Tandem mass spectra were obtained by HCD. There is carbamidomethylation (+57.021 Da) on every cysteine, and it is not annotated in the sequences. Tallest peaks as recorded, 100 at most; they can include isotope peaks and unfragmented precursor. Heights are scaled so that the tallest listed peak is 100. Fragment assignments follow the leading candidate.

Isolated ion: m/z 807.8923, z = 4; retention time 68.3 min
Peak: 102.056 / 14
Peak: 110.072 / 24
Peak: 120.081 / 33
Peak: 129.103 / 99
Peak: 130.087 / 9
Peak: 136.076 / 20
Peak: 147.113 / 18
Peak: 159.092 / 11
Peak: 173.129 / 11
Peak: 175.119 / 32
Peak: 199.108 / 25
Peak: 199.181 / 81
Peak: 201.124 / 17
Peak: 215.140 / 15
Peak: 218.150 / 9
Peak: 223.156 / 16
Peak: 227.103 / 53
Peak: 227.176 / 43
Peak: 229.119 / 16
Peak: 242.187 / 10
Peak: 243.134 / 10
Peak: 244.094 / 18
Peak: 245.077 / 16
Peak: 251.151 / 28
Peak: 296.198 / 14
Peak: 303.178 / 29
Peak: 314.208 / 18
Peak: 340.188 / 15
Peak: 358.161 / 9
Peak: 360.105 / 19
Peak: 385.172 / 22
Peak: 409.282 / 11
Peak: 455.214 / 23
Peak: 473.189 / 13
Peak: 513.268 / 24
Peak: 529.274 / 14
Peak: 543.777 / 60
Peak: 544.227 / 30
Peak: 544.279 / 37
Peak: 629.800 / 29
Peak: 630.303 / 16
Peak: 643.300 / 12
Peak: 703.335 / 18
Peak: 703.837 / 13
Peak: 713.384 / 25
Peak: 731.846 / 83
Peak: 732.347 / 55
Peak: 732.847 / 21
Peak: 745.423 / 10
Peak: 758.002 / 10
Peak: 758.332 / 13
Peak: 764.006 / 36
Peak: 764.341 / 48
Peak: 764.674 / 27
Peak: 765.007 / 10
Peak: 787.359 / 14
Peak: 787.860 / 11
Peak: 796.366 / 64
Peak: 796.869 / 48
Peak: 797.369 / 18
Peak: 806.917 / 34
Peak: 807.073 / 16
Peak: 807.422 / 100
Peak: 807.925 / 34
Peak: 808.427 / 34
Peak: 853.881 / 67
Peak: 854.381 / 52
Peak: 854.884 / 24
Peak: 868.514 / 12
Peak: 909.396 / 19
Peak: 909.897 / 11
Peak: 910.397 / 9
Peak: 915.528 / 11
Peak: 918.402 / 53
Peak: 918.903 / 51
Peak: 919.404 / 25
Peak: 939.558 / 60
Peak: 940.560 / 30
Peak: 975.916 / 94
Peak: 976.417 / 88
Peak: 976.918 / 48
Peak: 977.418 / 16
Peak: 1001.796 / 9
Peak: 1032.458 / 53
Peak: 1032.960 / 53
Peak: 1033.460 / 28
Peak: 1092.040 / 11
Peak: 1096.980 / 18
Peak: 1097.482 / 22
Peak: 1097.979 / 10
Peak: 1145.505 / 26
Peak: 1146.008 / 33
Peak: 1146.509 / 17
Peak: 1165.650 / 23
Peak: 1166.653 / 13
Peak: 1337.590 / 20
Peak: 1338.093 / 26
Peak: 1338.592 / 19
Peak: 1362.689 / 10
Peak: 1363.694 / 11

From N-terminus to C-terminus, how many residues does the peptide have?
It contains 28 residues.

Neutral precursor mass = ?
3227.540 Da. Working: subtract the proton mass 1.00728 from the m/z, then multiply by 4.

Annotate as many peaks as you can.
y1 = 175.119, y2 = 303.178, y4 = 529.274, y8^2+ = 543.777, y10^2+ = 629.800, y11^2+ = 703.335, y12^2+ = 731.846, y13^2+ = 796.366, y14^2+ = 853.881, y15^2+ = 918.402, y16^2+ = 975.916, y17^2+ = 1032.458, y18^2+ = 1096.980, y19^2+ = 1145.505, y19^3+ = 764.006, y23^2+ = 1337.590, b2 = 227.176, b3 = 314.208, b8 = 868.514, b9 = 939.558, b11 = 1165.650, y13-18^2+ = 787.359, y15-18^2+ = 909.396, b3-18 = 296.198, b4-18 = 409.282, a2 = 199.181, internal LS-28 = 173.129, internal PE-28 = 199.108, internal LS = 201.124, internal EL-28 = 215.140, internal PE = 227.103, internal LD = 229.119, internal LK = 242.187, internal EL = 243.134, internal DE = 245.077, internal PEL = 340.188, internal ELD = 358.161, internal DED = 360.105, internal PSEA = 385.172, internal PELD = 455.214, internal LDED = 473.189, E immonium = 102.056, F immonium = 120.081, W immonium = 159.092, y8^2+ 13C = 544.279, y10^2+ 13C = 630.303, y11^2+ 13C = 703.837, y12^2+ 13C = 732.347, y12^2+ 13C2 = 732.847, y19^3+ 13C = 764.341, y19^3+ 13C2 = 764.674, y19^3+ 13C3 = 765.007, y13-18^2+ 13C = 787.860, y13^2+ 13C = 796.869, y13^2+ 13C2 = 797.369, y14^2+ 13C = 854.381, y14^2+ 13C2 = 854.884, y15-18^2+ 13C = 909.897, y15-18^2+ 13C2 = 910.397, y15^2+ 13C = 918.903, y15^2+ 13C2 = 919.404, b9 13C = 940.560, y16^2+ 13C = 976.417, y16^2+ 13C2 = 976.918, y16^2+ 13C3 = 977.418, y17^2+ 13C = 1032.960, y17^2+ 13C2 = 1033.460, y18^2+ 13C = 1097.482, y18^2+ 13C2 = 1097.979, y19^2+ 13C = 1146.008, y19^2+ 13C2 = 1146.509, b11 13C = 1166.653, y23^2+ 13C = 1338.093, y23^2+ 13C2 = 1338.592

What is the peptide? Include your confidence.
  LLSLKPSEAPELDEDEGFGDWSQRPEQR (confidence 99%)

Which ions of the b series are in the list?
b2, b3, b8, b9 and b11.

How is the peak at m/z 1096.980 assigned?
The ion y18^2+ accounts for m/z 1096.980: the last 18 residues (ELDEDEGFGDWSQRPEQR), charge 2+.

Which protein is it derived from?
Lymphocyte-specific protein 1 (LSP1, P33241), residues 64 to 91.